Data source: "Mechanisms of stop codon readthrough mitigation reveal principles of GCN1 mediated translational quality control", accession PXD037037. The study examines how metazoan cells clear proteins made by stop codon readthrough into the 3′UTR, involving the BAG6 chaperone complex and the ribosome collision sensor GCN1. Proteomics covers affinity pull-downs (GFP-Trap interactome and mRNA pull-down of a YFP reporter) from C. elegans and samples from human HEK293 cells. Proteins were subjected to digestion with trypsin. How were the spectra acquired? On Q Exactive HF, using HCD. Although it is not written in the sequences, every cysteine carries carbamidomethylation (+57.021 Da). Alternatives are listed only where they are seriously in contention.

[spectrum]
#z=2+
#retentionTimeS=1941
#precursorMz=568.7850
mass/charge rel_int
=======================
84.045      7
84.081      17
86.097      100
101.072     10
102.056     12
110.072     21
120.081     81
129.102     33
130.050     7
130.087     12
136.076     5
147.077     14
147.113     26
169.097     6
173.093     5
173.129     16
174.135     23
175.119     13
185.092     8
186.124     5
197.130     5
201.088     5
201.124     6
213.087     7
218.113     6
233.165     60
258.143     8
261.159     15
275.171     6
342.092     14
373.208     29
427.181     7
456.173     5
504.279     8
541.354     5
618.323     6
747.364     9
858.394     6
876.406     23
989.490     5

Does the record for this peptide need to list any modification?
No reportable modification.

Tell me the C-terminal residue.
Lysine, symbol K.

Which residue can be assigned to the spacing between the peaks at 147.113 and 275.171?
For a gap of 128.058, the match is glutamine (Q), with residue mass 128.059.

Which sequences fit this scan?
FLEENTQQK
Probability: 0.99

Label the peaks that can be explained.
  86.097 imm L/I
  120.081 imm F
  233.165 a(2)+
  129.102 y(1)-H2O+
  147.113 y(1)+
  876.406 y(7)+
  84.081 imm K-NH3
  261.159 b(2)+
  130.087 y(1)-NH3+
  102.056 imm E
  101.072 imm Q
  747.364 y(6)+
  258.143 y(2)-NH3+
  504.279 y(4)+
  84.045 imm E-H2O
  618.323 y(5)+
  858.394 y(7)-H2O+
  275.171 y(2)+
  989.490 y(8)+

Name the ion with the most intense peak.
mz=86.097; ion=imm L/I; description=the immonium ion of leucine or isoleucine

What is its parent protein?
ILEI/PANDER domain-containing protein (famp-1, Q688B0, Caenorhabditis elegans), residues 210 to 218.

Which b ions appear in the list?
b2.

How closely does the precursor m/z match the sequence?
Referenced to the computed m/z of 568.7828, the error is +4.0 ppm.